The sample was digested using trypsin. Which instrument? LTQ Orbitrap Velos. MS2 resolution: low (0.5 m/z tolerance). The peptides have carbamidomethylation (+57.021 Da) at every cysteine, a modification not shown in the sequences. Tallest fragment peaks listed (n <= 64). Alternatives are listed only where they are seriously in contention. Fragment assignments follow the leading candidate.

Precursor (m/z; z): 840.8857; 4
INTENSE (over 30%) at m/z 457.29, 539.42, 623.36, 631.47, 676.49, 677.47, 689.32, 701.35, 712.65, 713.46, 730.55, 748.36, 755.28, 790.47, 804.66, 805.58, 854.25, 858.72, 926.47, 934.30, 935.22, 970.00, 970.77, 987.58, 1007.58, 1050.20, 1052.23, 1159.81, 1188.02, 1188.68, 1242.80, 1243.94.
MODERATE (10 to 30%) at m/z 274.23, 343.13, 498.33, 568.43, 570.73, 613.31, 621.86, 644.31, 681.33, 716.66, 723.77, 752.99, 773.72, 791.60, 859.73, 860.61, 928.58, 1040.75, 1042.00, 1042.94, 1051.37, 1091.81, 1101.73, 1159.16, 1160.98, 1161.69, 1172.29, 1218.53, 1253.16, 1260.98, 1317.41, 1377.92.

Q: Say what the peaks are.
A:
539.42: y4
676.49: y5
790.47: y6
1040.75: y8
1377.92: y11
804.66: y13++
854.25: y14++
934.30: y15++
623.36: y15+++
701.35: y17+++
1101.73: y18++
1159.16: y19++
1188.02: y20++
457.29: b4
730.55: b6
987.58: b8
712.65: b12++
713.46: b6-NH3
1052.23: b18-H2O++

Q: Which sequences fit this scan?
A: VDKNSWQEGDTYACVVMHEALHNHYTQK (confidence 99%)